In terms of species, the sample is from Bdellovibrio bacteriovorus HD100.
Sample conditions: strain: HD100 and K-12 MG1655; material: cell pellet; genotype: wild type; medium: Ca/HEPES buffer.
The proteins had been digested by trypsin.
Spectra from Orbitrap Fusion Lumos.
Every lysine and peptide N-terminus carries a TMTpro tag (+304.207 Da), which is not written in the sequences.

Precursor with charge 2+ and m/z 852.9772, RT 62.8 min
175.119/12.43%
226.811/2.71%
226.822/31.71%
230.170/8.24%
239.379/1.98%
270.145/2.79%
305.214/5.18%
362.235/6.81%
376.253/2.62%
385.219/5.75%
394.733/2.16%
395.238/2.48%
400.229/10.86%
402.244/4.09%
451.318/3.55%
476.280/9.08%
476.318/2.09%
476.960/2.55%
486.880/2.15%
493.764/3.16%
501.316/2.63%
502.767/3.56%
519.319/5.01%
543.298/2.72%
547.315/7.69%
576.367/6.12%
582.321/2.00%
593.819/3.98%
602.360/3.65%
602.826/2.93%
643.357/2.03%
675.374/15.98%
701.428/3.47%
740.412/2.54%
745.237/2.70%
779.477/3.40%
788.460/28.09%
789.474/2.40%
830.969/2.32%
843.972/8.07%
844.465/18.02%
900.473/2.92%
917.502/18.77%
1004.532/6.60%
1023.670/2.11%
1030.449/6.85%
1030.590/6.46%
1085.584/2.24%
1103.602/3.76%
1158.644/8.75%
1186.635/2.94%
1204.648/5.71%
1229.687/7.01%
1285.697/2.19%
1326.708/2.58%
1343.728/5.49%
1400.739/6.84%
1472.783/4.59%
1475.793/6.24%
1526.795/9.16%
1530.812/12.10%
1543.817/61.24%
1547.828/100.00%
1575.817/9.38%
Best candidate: GNAQLESVTVNLR
Conf.: 0.99
Modifications: only the fixed ones
Formula: C66[13C]7H126N20[15N]2O24
Calculated monoisotopic mass: 1703.9491 Da
Error: -5.4 ppm
Matched intensity: 40%
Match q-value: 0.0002
Protein: Uncharacterized protein (Bd3701, Q6MH57)
Organism: Bdellovibrio bacteriovorus
Residues whose order the peaks leave open: N11-L12
Ion assignments: 175.12 (y1), 402.24 (y3), 501.32 (y4), 602.36 (y5), 701.43 (y6), 394.73 (y7++), 1030.59 (y9), 1158.64 (y10), 1229.69 (y11), 1343.73 (y12), 362.24 (b1), 476.28 (b2), 547.32 (b3), 675.37 (b4), 788.46 (b5), 917.50 (b6), 1004.53 (b7), 1103.60 (b8), 1204.65 (b9), 385.22 (y3-NH3), 1326.71 (y12-NH3), 900.47 (b6-NH3), 1085.58 (b8-H2O), 1186.64 (b9-H2O), 1285.70 (b10-H2O), 1400.74 (b11-NH3), 519.32 (a3), 843.97 (prec-H2O++), 844.47 (prec-NH3++), 305.21 (cleaved tag)